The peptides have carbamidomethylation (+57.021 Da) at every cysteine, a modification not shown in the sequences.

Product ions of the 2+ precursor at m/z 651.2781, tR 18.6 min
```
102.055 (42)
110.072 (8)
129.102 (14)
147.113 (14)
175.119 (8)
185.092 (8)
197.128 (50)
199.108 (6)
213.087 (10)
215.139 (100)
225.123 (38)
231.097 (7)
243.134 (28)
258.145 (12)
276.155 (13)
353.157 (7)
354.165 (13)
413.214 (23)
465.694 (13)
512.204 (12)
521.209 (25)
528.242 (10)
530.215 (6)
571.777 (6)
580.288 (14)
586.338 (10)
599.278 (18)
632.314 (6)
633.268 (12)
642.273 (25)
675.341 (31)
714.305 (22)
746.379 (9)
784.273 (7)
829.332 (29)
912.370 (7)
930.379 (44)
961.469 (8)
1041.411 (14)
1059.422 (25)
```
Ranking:
#1 ELETDDADHEK - 99%
Calculated monoisotopic mass: 1300.5419 Da
Precursor mass error: -0.2 ppm
Intensity explained: 74%
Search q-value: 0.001
Protein: Perilipin (PLOB_00000791, A0ABN8N6X8)
Neutral mass: 1300.542 Da
Peak labels:
* 102.055 = a1+
* 110.072 = H immonium
* 129.102 = y1-H2O+
* 147.113 = y1+
* 213.087 = ET-H2O internal
* 215.139 = a2+
* 225.123 = b2-H2O+
* 231.097 = ET internal
* 243.134 = b2+
* 258.145 = y2-H2O+
* 276.155 = y2+
* 354.165 = b3-H2O+
* 413.214 = y3+
* 465.694 = y8++
* 521.209 = y9-H2O++
* 528.242 = y4+
* 530.215 = y9++
* 599.278 = y5+
* 642.273 = precursor-H2O++
* 714.305 = y6+
* 829.332 = y7+
* 912.370 = y8-H2O+
* 930.379 = y8+
* 1041.411 = y9-H2O+
* 1059.422 = y9+

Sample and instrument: Origin (species): Porites lobata. Recorded for this sample: material: coral fragment; extract: host S9 post-mitochondrial protein fraction, tryptic digest. Protease used: trypsin. Fragmentation: HCD; instrument: Q Exactive.